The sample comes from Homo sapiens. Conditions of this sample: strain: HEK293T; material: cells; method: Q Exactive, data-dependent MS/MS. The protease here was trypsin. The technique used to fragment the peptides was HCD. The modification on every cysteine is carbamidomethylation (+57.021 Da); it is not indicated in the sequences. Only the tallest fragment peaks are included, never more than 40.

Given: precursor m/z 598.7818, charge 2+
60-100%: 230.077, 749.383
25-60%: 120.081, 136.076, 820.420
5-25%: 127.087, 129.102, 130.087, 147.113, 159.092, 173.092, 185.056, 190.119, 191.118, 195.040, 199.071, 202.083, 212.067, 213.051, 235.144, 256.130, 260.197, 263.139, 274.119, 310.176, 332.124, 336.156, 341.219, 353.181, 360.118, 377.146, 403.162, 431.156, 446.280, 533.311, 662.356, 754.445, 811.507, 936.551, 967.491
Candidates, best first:
#1 DNFASESWLK (99%)
Mods: none | Precursor error: -1.6 ppm | Matched intensity: 64% | Backbone bonds with an ion: 8 of 9 | From protein: Sacsin (SACS, Q9NZJ4) | Neutral mass: 1195.549 Da
Fragment annotation:
120.081 immonium F
129.102 y1-H2O
130.087 y1-NH3
147.113 y1
159.092 immonium W
202.083 a2
212.067 b2-H2O
213.051 b2-NH3
230.077 b2
260.197 y2
274.119 int SW
360.118 b3-NH3
377.146 b3
403.162 int ESW
431.156 b4-NH3
446.280 y3
533.311 y4
662.356 y5
749.383 y6
820.420 y7
967.491 y8